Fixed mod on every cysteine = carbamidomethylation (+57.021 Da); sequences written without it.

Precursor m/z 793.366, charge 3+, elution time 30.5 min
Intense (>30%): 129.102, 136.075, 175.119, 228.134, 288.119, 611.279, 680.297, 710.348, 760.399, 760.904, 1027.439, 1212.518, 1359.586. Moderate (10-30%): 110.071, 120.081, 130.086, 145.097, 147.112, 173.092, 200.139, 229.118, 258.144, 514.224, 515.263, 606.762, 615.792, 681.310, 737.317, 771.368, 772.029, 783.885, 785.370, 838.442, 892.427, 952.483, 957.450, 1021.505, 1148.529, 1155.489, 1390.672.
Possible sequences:
- TADLM[Oxidation]EKVEDYDNKVGYSER (good, 90%)
Chemical formula: C100H156N26O39S | Monoisotopic mass: 2377.0744 Da | Intensity explained: 34% | Cleavages seen: 8 of 19 | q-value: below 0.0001 | Source protein: Valine--tRNA ligase (valS, A0A2A6EC74) | Location: 345-364 | Precursor neutral mass: 2377.076 Da | Order not shown by the fragments: T1-A2, L4-D10, Y11-D12, G16-E19
Matched peaks: y1 (175.12) | y5 (611.28) | y6 (710.35) | y7 (838.44) | y8 (952.48) | y10^2 (615.79) | b2 (173.09) | b3 (288.12) | a2 (145.10) | parent-CH4SO^3 (772.03) | immonium Y (136.08)

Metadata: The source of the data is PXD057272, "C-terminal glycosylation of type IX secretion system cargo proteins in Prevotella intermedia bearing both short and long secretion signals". The sample originates from Prevotella intermedia ATCC 25611 = DSM 20706. Conditions of this sample: strain: ATCC 25611; medium: brain-heart infusion and tryptic soy broth with hemin, vitamin K and cysteine; time: 24 h growth. The peptides come from proteins digested with trypsin. Measured on Orbitrap Fusion Lumos.